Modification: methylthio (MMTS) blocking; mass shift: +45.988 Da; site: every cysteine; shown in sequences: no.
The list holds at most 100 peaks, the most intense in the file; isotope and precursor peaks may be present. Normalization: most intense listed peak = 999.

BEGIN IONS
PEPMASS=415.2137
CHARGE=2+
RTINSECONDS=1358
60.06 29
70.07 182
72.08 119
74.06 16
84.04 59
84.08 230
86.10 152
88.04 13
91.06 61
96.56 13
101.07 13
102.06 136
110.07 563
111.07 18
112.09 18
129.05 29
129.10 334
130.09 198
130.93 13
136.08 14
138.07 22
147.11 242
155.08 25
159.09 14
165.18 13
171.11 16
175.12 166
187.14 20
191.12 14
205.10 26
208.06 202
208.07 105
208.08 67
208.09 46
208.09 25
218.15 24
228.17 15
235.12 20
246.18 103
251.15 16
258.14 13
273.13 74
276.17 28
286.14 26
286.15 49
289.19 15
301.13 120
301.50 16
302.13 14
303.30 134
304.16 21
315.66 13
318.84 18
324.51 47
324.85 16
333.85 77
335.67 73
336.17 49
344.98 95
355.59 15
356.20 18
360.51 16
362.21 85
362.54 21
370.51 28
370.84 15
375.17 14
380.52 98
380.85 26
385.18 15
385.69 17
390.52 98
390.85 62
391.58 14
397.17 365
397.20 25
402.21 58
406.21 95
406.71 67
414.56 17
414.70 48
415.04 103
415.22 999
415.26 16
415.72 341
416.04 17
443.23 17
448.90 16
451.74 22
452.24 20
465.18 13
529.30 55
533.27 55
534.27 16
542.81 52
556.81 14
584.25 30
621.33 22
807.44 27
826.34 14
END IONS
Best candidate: HYGPEVK, very low, 35%; else none of these, medium, 65%
Observed mass: 828.413 Da
Peak identities:
147.11 → y1+
246.18 → y2+
529.30 → y5+
301.13 → b2+
584.25 → b5+
129.10 → y1-H2O+
130.09 → y1-NH3+
228.17 → y2-H2O+
273.13 → a2+
406.21 → precursor-H2O++
70.07 → imm P
72.08 → imm V
84.04 → imm E-H2O
84.08 → imm K-NH3
102.06 → imm E
110.07 → imm H
136.08 → imm Y
111.07 → imm H 13C
302.13 → b2+ 13C
406.71 → precursor-H2O++ 13C

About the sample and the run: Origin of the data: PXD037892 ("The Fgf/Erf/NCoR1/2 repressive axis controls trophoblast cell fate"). The sample was prepared from Mus musculus. The peptides result from digestion with trypsin. Peptide fragmentation: HCD.